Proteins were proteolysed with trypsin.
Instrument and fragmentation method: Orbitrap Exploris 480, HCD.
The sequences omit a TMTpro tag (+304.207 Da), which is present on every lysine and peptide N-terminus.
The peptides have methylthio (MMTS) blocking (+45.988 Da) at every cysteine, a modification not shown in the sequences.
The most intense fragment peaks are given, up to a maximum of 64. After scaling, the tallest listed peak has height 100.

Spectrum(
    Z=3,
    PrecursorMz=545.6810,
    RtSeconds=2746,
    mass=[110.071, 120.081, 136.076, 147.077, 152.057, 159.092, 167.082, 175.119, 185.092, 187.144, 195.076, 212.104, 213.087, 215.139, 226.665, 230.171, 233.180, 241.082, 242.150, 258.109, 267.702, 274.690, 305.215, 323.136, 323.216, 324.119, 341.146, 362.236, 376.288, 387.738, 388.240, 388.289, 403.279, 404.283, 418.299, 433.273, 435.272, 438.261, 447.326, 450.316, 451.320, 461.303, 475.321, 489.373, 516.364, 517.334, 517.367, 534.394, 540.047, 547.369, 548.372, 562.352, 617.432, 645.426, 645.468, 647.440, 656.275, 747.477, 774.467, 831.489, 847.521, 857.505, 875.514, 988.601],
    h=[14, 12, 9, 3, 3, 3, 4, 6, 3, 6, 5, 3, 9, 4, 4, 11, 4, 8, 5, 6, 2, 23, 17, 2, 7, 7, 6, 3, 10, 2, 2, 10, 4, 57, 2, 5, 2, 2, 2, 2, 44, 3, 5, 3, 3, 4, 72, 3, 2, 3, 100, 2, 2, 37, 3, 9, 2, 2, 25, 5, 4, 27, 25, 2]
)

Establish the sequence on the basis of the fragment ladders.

A precursor at m/z 545.6810 with charge 3+ means a neutral mass of 1634.021 Da.

Reading from the C-terminal end, the y series starts at water plus a proton (19.018):
y1 451.320: +432.302 = K(+304.21)
y2 548.372: +97.052 = P
y3 647.440: +99.068 = V
MH+ exceeds the last y ion by 987.59, corresponding to an unresolved gap

The b-ion series, read from the N-terminus, with a start of 1.007 (one proton):
b1 404.283: +403.276 = V with the terminal +304.21
b2 517.367: +113.084 = L/I
b3 645.426: +128.059 = Q
b4 774.467: +129.041 = E
b5 875.514: +101.047 = T
b6 988.601: +113.087 = L/I
From: last b ion; to: whole peptide (MH+ - H2O); difference: 628.42 = an unresolved gap

Peptide match VIQETIVPK; calc. mass 1634.026 Da. Note that the steps do not separate L from I.

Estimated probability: 99%
Fragment annotation: 548.372 = y2, 517.367 = b2, 404.283 = b1, 451.320 = y1, 645.426 = b3, 857.505 = b5-H2O, 774.467 = b4, 875.514 = b5, 274.690 = y2^2, 305.215 = whole tag, 376.288 = a1, 647.440 = y3, 187.144 = internal TI-CO, 258.109 = internal QE, 242.150 = internal IQ, 215.139 = internal TI, 847.521 = a5, 489.373 = a2, 988.601 = b6, 617.432 = a3